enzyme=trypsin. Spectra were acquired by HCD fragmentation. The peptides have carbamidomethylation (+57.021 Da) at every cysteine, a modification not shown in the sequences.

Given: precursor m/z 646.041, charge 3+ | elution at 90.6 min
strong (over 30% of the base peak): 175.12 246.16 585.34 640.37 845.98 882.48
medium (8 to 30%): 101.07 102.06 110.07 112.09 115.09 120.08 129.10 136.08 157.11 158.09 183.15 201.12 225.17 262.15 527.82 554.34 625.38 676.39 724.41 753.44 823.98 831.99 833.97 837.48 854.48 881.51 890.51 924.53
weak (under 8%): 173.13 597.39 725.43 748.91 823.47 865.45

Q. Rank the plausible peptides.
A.
1) RLGIGGAQELSLRPLEAR - 99%

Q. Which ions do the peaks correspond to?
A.
101.07	immonium Q
102.06	immonium E
112.09	immonium R-NH3
157.11	y1-H2O
158.09	y1-NH3
173.13	int LS-CO
175.12	y1
201.12	int LS
246.16	y2
527.82	y9(2+)
554.34	b6
585.34	y5
597.39	a7
625.38	b7
640.37	precursor-NH3(3+)
676.39	b13(2+)
724.41	y6-NH3
748.91	y14(2+)
753.44	b8
833.97	y16(2+)
845.98	b16(2+)
854.48	a9
865.45	b9-NH3
882.48	b9
890.51	y17(2+)
924.53	y8-NH3